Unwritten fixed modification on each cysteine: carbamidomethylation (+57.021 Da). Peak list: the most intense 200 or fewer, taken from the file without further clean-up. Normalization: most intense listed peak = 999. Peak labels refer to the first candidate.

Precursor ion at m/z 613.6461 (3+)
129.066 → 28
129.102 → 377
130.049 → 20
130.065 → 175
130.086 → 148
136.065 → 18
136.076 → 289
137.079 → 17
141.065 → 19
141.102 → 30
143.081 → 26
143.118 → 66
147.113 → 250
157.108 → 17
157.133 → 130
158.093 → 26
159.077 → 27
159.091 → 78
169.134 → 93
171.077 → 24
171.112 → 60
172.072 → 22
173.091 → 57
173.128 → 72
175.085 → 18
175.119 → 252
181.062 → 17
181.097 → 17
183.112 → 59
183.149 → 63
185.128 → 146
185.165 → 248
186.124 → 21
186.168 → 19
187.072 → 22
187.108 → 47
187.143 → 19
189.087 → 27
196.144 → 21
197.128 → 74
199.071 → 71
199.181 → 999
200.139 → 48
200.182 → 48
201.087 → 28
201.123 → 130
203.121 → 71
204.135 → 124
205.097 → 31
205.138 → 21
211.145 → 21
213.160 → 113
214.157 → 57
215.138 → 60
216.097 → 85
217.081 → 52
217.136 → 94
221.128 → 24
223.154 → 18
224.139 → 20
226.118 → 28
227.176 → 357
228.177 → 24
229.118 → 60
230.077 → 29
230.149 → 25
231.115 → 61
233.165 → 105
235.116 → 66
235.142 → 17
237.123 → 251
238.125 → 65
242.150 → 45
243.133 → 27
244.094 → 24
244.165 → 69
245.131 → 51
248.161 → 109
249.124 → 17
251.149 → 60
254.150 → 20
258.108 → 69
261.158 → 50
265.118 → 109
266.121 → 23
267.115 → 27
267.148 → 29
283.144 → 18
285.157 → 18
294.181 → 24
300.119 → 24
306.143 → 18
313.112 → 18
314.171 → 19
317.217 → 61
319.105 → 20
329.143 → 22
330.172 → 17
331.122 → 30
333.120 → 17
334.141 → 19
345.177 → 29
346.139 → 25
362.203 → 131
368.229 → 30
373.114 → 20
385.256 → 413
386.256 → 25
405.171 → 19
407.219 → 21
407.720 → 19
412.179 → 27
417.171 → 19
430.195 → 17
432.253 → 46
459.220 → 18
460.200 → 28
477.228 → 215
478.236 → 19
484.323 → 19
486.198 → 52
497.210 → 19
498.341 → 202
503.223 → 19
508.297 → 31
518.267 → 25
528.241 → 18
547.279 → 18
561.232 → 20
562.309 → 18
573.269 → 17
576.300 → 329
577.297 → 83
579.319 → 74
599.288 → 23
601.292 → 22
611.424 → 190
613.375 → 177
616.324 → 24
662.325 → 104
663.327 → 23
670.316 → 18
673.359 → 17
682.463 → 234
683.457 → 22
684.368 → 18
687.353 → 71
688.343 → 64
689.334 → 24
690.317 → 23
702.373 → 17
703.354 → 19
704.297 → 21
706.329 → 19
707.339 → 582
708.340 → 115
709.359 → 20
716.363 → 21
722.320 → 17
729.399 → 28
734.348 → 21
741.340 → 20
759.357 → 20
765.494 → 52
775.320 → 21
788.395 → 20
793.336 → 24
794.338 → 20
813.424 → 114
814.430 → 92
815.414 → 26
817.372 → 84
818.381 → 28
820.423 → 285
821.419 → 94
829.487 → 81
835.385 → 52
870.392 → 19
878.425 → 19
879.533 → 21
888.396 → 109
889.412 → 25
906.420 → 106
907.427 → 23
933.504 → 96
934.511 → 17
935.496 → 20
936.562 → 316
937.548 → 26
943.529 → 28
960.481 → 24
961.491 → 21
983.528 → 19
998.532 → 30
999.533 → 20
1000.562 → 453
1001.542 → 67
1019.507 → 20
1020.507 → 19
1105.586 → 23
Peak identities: 707.339: y6, 129.102: y1-H2O, 576.300: y5, 820.423: y7, 147.113: y1, 477.228: y4, 130.086: y1-NH3, 185.128: b2, 362.203: y3, 157.133: a2, 708.340: y6 iso1, 248.161: y2, 906.420: b9, 933.504: y8, 817.372: b8-H2O, 258.108: int(AEG), 173.091: y3-NH3++, 835.385: b8, 331.122: int(DNT), 345.177: y3-NH3, 460.200: y4-NH3, 818.381: b8-H2O iso1, 230.149: y2-H2O, 518.267: b5, 689.334: y6-H2O, 1105.586: y10, 907.427: b9 iso1, 690.317: y6-NH3, 329.143: int(VDN), 601.292: b6-H2O, 1019.507: b10, 1020.507: b10 iso1, 478.236: y4 iso1, 878.425: a9, 314.171: b3, 334.141: int(EGF), 313.112: int(DNT-H2O), 306.143: int(GFT), 459.220: y4-H2O, 934.511: y8 iso1, 430.195: int(VDNT)
Best candidate: IAEGFTDTALIMVDNTK
Estimated confidence: 0.99
Elemental formula: C80H131N19O28S | Monoisotopic mass: 1837.9132 Da | Explained intensity: 27% | Source protein: ER membrane protein complex subunit 8 (EMC8, H0Z0Y3) | Protein's organism: Taeniopygia guttata | Precursor neutral mass: 1837.916 Da | Order taken from the database: I1-A2, G4-F5, T6-D7

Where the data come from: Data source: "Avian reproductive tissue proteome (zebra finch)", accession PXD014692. The sample material stems from Taeniopygia guttata. The digestion used trypsin. Which instrument and fragmentation? Q Exactive and HCD.